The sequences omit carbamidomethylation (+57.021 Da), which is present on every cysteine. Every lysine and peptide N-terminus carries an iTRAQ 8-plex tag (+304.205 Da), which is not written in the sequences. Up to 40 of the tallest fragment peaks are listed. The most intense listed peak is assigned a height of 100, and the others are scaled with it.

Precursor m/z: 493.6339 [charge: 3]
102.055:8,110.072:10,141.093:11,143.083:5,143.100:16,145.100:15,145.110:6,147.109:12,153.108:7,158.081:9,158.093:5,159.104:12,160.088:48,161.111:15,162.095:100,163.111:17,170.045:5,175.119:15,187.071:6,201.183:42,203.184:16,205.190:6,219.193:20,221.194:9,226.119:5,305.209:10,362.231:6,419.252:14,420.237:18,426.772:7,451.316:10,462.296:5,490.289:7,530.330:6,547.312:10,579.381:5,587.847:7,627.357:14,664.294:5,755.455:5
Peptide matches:
  DKPQQVR, 0.45
Measured neutral mass: 1477.880 Da
Fragment annotation:
158.093 y1-17
175.119 y1
305.209 whole tag
420.237 b1
426.772 b2^2
530.330 y6^2
627.357 y5

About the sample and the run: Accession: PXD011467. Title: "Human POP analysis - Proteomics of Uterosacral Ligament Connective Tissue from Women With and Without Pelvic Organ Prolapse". Taxonomy: Homo sapiens. The sample: material: uterosacral ligament connective tissue. Protease: trypsin. The mass spectrometer was Q Exactive.